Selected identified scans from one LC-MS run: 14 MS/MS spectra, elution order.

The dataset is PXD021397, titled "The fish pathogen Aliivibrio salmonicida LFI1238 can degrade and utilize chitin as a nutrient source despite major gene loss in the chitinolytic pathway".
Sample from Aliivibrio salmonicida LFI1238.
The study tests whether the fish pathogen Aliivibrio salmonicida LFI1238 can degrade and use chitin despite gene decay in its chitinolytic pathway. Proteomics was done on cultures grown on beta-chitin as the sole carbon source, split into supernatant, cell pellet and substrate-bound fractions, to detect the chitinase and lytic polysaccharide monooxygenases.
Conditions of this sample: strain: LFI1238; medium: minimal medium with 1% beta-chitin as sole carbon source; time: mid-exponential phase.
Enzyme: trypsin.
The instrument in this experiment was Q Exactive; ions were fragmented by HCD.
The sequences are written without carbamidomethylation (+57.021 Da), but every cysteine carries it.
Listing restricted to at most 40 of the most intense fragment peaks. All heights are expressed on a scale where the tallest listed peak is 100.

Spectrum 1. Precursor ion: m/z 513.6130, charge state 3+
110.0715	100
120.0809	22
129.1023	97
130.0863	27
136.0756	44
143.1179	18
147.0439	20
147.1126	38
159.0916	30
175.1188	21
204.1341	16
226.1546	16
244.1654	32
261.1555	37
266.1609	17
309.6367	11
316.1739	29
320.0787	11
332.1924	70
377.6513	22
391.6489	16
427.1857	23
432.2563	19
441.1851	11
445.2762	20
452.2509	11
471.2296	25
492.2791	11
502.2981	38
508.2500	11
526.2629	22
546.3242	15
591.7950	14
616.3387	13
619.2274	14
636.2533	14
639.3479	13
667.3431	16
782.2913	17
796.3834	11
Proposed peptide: RAENM[Oxidation]LWHKLPK, probability 90%
Modifications: oxidation on M5 | Formula: C69H111N21O17S
Fragment matches:
- 147.1126: y1
- 244.1654: y2
- 471.2296: b4
- 309.6367: b5++
- 591.7950: b9++
- 129.1023: y1-H2O
- 130.0863: y1-NH3
- 226.1546: y2-H2O
- 492.2791: parent-CH4SO+++
- 110.0715: immonium H
- 159.0916: immonium W

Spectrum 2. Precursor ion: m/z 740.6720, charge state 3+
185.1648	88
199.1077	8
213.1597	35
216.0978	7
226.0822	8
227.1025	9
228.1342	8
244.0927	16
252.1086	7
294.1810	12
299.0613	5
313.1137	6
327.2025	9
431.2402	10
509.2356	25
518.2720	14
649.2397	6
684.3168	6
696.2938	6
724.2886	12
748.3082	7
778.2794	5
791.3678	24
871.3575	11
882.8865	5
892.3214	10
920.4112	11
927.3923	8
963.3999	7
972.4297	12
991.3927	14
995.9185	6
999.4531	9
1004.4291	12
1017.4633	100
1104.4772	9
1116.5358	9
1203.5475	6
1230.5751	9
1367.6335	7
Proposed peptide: VLNESYM[Oxidation]HNVPEGSESHFK, probability 99%
Modifications: oxidation on M7 | Formula: C96H142N26O33S
Fragment matches:
- 294.1810: y2
- 431.2402: y3
- 518.2720: y4
- 791.3678: y7
- 920.4112: y8
- 1017.4633: y9
- 509.2356: y9++
- 1116.5358: y10
- 1230.5751: y11
- 1367.6335: y12
- 684.3168: y12++
- 882.8865: y15++
- 1004.4291: y17++
- 213.1597: b2
- 327.2025: b3
- 1104.4772: b9
- 1203.5475: b10
- 999.4531: y9-H2O
- 995.9185: y17-NH3++
- 972.4297: b8-H2O
- 185.1648: a2
- 199.1077: internal PE-CO
- 216.0978: internal NE-CO
- 226.0822: internal NE-H2O
- 227.1025: internal PE
- 228.1342: internal LN
- 244.0927: internal NE
- 252.1086: internal HN

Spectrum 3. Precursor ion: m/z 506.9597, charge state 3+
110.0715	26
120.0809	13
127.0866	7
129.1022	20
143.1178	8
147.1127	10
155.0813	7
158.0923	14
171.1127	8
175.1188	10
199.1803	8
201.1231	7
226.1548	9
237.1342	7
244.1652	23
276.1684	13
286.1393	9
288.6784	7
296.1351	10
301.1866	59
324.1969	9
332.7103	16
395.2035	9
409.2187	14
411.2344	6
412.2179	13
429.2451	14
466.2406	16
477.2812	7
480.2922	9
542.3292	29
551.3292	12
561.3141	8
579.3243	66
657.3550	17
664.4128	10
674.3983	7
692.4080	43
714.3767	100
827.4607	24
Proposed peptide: LGTHVAILGDLQGPK, probability 99%
Modifications: none | Formula: C68H115N19O20
Fragment matches:
- 147.1127: y1
- 244.1652: y2
- 301.1866: y3
- 429.2451: y4
- 542.3292: y5
- 657.3550: y6
- 714.3767: y7
- 827.4607: y8
- 171.1127: b2
- 409.2187: b4
- 579.3243: b6
- 692.4080: b7
- 129.1022: y1-H2O
- 226.1548: y2-H2O
- 411.2344: y4-H2O
- 412.2179: y4-NH3
- 561.3141: b6-H2O
- 674.3983: b7-H2O
- 143.1178: a2
- 551.3292: a6
- 664.4128: a7
- 127.0866: internal GP-CO
- 155.0813: internal GP
- 237.1342: internal HV
- 286.1393: internal LGD
- 296.1351: internal GTH
- 395.2035: internal GTHV
- 110.0715: immonium H

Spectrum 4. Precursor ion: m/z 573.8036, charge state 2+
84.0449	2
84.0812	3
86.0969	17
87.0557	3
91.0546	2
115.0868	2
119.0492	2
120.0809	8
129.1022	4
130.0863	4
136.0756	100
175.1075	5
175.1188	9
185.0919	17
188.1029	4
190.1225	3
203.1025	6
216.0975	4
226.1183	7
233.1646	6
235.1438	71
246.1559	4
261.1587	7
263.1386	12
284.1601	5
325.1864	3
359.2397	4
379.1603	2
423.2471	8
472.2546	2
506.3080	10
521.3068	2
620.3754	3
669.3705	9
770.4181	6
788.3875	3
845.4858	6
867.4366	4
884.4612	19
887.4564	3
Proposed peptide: YVNTYFLAR, probability 99%
Modifications: none | Formula: C55H79N13O14
Fragment matches:
- 175.1188: y1
- 246.1559: y2
- 359.2397: y3
- 506.3080: y4
- 669.3705: y5
- 770.4181: y6
- 884.4612: y7
- 263.1386: b2
- 867.4366: y7-NH3
- 235.1438: a2
- 188.1029: internal NT-CO
- 216.0975: internal NT
- 233.1646: internal FL-CO
- 261.1587: internal FL
- 379.1603: internal NTY
- 86.0969: immonium L/I
- 87.0557: immonium N
- 120.0809: immonium F
- 136.0756: immonium Y

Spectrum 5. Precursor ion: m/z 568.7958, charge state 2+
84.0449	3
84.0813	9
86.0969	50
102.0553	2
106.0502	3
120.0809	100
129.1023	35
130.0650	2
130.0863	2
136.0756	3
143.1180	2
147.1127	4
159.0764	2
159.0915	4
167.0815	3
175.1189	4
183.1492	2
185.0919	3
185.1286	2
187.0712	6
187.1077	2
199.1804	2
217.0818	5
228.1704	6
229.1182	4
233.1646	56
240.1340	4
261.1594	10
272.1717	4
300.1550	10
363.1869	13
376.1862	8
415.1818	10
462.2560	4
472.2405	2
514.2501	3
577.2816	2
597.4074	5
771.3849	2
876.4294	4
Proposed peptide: FLDALDVKES, probability 99%
Modifications: none | Formula: C51H81N11O18
Fragment matches:
- 106.0502: y1
- 363.1869: y3
- 462.2560: y4
- 577.2816: y5
- 876.4294: y8
- 261.1594: b2
- 376.1862: b3
- 217.0818: y2-H2O
- 233.1646: a2
- 159.0764: internal DA-CO
- 185.1286: internal AL
- 187.0712: internal DA
- 228.1704: internal VK
- 229.1182: internal LD
- 300.1550: internal LDA
- 415.1818: internal DALD
- 472.2405: internal DVKE
- 84.0449: immonium E-H2O
- 84.0813: immonium K-NH3
- 86.0969: immonium L/I
- 102.0553: immonium E
- 120.0809: immonium F

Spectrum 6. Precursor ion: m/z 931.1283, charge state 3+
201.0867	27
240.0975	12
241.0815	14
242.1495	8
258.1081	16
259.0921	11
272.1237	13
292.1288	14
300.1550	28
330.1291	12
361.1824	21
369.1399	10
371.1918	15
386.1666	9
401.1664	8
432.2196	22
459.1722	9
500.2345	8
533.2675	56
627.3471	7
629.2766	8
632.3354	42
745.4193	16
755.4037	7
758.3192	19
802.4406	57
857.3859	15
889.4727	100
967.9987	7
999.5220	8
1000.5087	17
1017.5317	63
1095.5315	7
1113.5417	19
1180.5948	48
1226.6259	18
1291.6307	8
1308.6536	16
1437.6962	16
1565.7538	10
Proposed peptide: VAEAEEEVKQIQEQYQSGLVTAGER, probability 99%
Modifications: none | Formula: C118H191N33O45
Fragment matches:
- 361.1824: y3
- 432.2196: y4
- 533.2675: y5
- 632.3354: y6
- 745.4193: y7
- 802.4406: y8
- 889.4727: y9
- 1017.5317: y10
- 1180.5948: y11
- 1308.6536: y12
- 1437.6962: y13
- 1565.7538: y14
- 967.9987: y17++
- 300.1550: b3
- 371.1918: b4
- 500.2345: b5
- 629.2766: b6
- 758.3192: b7
- 857.3859: b8
- 1113.5417: b10
- 1226.6259: b11
- 999.5220: y10-H2O
- 1000.5087: y10-NH3
- 1291.6307: y12-NH3
- 1095.5315: b10-H2O
- 201.0867: internal AE
- 240.0975: internal QE-H2O
- 241.0815: internal EE-H2O
- 242.1495: internal QI
- 258.1081: internal QE
- 259.0921: internal EE
- 272.1237: internal AEA
- 292.1288: internal QY
- 330.1291: internal EAE
- 386.1666: internal QEQ
- 401.1664: internal AEAE
- 459.1722: internal EAEE

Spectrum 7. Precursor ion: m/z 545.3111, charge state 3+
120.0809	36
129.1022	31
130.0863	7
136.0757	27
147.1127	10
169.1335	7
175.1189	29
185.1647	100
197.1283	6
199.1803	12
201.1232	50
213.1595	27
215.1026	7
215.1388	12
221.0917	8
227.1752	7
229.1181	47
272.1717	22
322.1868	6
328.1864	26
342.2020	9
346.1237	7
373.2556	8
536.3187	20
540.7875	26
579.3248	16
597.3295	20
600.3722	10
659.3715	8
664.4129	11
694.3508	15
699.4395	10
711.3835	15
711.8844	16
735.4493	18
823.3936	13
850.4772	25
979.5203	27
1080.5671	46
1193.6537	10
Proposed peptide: IVDLLTEDAKYVVR, probability 99%
Modifications: none | Formula: C74H124N18O23
Fragment matches:
- 175.1189: y1
- 373.2556: y3
- 536.3187: y4
- 664.4129: y5
- 735.4493: y6
- 850.4772: y7
- 979.5203: y8
- 1080.5671: y9
- 540.7875: y9++
- 1193.6537: y10
- 597.3295: y10++
- 711.3835: y12++
- 213.1595: b2
- 328.1864: b3
- 185.1647: a2
- 197.1283: internal LT-H2O
- 199.1803: internal LL-CO
- 201.1232: internal DL-CO
- 215.1026: internal VD
- 215.1388: internal LT
- 227.1752: internal LL
- 229.1181: internal DL
- 342.2020: internal DLL
- 346.1237: internal TED
- 136.0757: immonium Y
- 711.8844: y12++ 13C

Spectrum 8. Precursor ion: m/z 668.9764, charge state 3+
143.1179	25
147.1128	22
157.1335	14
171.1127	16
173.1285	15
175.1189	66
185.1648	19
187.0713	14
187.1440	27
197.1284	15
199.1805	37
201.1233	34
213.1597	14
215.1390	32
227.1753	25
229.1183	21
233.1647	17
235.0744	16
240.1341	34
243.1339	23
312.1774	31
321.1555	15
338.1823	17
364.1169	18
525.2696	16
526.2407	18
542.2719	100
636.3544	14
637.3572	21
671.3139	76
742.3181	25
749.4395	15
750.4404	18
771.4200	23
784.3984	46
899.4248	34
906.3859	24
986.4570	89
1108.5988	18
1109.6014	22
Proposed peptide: EKGEVSM[Oxidation]ELSDLEGFYR, probability 99%
Modifications: oxidation on M7 | Formula: C86H133N21O32S
Fragment matches:
- 175.1189: y1
- 338.1823: y2
- 542.2719: y4
- 671.3139: y5
- 784.3984: y6
- 899.4248: y7
- 986.4570: y8
- 906.3859: b8
- 321.1555: y2-NH3
- 240.1341: b2-H2O
- 525.2696: b5-H2O
- 173.1285: internal LS-CO
- 187.0713: internal GE
- 201.1233: internal LS
- 215.1390: internal EL-CO
- 229.1183: internal EV
- 235.0744: internal SM[Oxidation]
- 243.1339: internal EL
- 364.1169: internal SM[Oxidation]E

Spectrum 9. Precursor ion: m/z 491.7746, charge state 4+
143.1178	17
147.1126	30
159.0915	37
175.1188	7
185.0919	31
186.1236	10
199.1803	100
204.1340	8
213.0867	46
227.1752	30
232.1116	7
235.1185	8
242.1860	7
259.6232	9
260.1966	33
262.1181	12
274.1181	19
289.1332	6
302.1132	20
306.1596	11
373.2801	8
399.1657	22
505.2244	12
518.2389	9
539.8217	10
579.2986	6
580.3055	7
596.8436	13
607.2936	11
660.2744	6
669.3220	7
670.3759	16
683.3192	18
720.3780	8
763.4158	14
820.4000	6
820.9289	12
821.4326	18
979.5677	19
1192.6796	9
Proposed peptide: ILPDWFNVSERPHILK, probability 99%
Modifications: none | Formula: C93H142N24O23
Fragment matches:
- 147.1126: y1
- 260.1966: y2
- 373.2801: y3
- 979.5677: y8
- 539.8217: y9++
- 1192.6796: y10
- 596.8436: y10++
- 670.3759: y11++
- 763.4158: y12++
- 820.9289: y13++
- 227.1752: b2
- 242.1860: y2-H2O
- 199.1803: a2
- 185.0919: internal PD-CO
- 213.0867: internal PD
- 235.1185: internal PH
- 262.1181: internal FN
- 274.1181: internal DW-CO
- 302.1132: internal DW
- 399.1657: internal PDW
- 660.2744: internal PDWFN
- 159.0915: immonium W
- 821.4326: y13++ 13C

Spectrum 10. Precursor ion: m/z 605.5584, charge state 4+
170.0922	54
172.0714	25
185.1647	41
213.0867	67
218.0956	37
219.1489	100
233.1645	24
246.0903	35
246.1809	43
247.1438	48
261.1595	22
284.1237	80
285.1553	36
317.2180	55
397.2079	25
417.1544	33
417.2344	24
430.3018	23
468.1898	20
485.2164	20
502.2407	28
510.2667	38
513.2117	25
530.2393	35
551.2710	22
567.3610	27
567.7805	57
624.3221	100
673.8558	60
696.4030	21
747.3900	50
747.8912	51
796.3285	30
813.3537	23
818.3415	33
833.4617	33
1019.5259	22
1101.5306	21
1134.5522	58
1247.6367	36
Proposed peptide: NMNGLPDALFVIDADHEHIAVK, probability 99%
Modifications: none | Formula: C107H167N29O33S
Fragment matches:
- 246.1809: y2
- 317.2180: y3
- 430.3018: y4
- 567.3610: y5
- 696.4030: y6
- 833.4617: y7
- 417.2344: y7++
- 1019.5259: y9
- 510.2667: y9++
- 1134.5522: y10
- 567.7805: y10++
- 1247.6367: y11
- 624.3221: y11++
- 673.8558: y12++
- 747.3900: y13++
- 246.0903: b2
- 417.1544: b4
- 530.2393: b5
- 813.3537: b8
- 513.2117: b5-NH3
- 796.3285: b8-NH3
- 218.0956: a2
- 502.2407: a5
- 172.0714: internal NG
- 213.0867: internal PD
- 219.1489: internal FV-CO
- 233.1645: internal LF-CO
- 247.1438: internal FV
- 261.1595: internal LF
- 284.1237: internal PDA
- 285.1553: internal NGL
- 397.2079: internal LPDA
- 747.8912: y13++ 13C

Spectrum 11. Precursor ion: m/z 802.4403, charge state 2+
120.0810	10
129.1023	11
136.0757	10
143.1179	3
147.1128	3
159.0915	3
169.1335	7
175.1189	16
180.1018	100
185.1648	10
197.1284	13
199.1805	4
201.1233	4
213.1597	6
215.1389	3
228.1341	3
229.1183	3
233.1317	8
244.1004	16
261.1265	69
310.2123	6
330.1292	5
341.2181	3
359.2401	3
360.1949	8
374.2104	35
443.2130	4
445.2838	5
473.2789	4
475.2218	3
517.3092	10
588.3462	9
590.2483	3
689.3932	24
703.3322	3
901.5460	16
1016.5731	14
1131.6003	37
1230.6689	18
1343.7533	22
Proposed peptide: IM[Oxidation]LVDDVITAGTAIR, probability 99%
Modifications: oxidation on M2 | Formula: C69H122N18O23S
Fragment matches:
- 175.1189: y1
- 359.2401: y3
- 517.3092: y5
- 588.3462: y6
- 689.3932: y7
- 901.5460: y9
- 1016.5731: y10
- 1131.6003: y11
- 1230.6689: y12
- 1343.7533: y13
- 261.1265: b2
- 374.2104: b3
- 473.2789: b4
- 703.3322: b6
- 197.1284: b2-CH4SO
- 310.2123: b3-CH4SO
- 233.1317: a2
- 445.2838: a4
- 185.1648: internal LV-CO
- 213.1597: internal LV
- 215.1389: internal IT
- 330.1292: internal VDD
- 360.1949: internal M[Oxidation]LV
- 443.2130: internal LVDD
- 475.2218: internal M[Oxidation]LVD

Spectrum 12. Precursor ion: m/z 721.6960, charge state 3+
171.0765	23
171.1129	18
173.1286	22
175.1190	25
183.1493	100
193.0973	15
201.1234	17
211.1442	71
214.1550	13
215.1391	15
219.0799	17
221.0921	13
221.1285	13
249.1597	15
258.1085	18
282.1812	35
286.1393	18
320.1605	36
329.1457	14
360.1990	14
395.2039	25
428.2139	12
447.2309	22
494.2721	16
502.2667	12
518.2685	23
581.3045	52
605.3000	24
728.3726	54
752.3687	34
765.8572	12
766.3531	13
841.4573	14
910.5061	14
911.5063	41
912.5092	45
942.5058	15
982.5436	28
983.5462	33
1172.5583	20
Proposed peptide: VGYLSIDDKDDTLFSVYGR, probability 90%
Modifications: none | Formula: C97H147N23O33
Fragment matches:
- 175.1190: y1
- 395.2039: y3
- 494.2721: y4
- 581.3045: y5
- 728.3726: y6
- 841.4573: y7
- 942.5058: y8
- 1172.5583: y10
- 765.8572: y13++
- 320.1605: b3
- 502.2667: b5-H2O
- 766.3531: y13++ 13C

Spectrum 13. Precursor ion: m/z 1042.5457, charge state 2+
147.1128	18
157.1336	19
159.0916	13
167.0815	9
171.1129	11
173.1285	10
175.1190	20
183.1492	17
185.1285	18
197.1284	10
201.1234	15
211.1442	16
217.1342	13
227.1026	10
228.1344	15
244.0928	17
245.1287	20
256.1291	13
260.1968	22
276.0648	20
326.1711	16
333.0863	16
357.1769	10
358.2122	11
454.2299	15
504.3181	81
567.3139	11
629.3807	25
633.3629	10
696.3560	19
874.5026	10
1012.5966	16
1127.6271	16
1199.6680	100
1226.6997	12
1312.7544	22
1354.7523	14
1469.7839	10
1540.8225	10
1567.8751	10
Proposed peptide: ALCDGPSALPLDQLEPFLK, probability 99%
Modifications: only the fixed ones | Formula: C94H150N22O29S
Fragment matches:
- 147.1128: y1
- 260.1968: y2
- 504.3181: y4
- 633.3629: y5
- 874.5026: y7
- 1199.6680: y10
- 1312.7544: y11
- 1567.8751: y14
- 185.1285: b2
- 157.1336: a2
- 183.1492: internal LP-CO
- 211.1442: internal LP
- 217.1342: internal PF-CO
- 227.1026: internal EP
- 244.0928: internal DQ
- 245.1287: internal PF
- 256.1291: internal PSA
- 276.0648: internal CD
- 326.1711: internal PLD
- 333.0863: internal CDG
- 357.1769: internal LDQ
- 358.2122: internal PFL
- 454.2299: internal PLDQ
- 567.3139: internal PLDQL
- 696.3560: internal PLDQLE

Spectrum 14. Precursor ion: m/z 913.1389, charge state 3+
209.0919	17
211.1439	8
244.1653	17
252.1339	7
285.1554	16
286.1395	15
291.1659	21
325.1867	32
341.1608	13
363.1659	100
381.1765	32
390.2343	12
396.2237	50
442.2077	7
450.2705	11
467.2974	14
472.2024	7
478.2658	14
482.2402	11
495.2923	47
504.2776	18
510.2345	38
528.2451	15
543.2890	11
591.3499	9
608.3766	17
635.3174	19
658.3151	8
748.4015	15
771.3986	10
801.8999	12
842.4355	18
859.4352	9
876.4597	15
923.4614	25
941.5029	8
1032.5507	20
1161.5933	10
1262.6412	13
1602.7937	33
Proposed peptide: [Gln->pyro-Glu]-QPATFPLNAVIPGWTEGVQLMNVGSK, probability 99%
Modifications: cyclisation to pyroglutamate on the N-terminus | Formula: C125H193N31O36S
Fragment matches:
- 291.1659: y3
- 390.2343: y4
- 504.2776: y5
- 635.3174: y6
- 748.4015: y7
- 876.4597: y8
- 1032.5507: y10
- 1161.5933: y11
- 1262.6412: y12
- 1602.7937: y15
- 801.8999: y15++
- 209.0919: b2
- 381.1765: b4
- 528.2451: b5
- 923.4614: b9
- 859.4352: y8-NH3
- 363.1659: b4-H2O
- 510.2345: b5-H2O
- 252.1339: a3
- 211.1439: internal PL
- 285.1554: internal NAV
- 286.1395: internal EGV
- 325.1867: internal PLN
- 341.1608: internal PGW
- 396.2237: internal PLNA
- 442.2077: internal PGWT
- 495.2923: internal PLNAV
- 608.3766: internal PLNAVI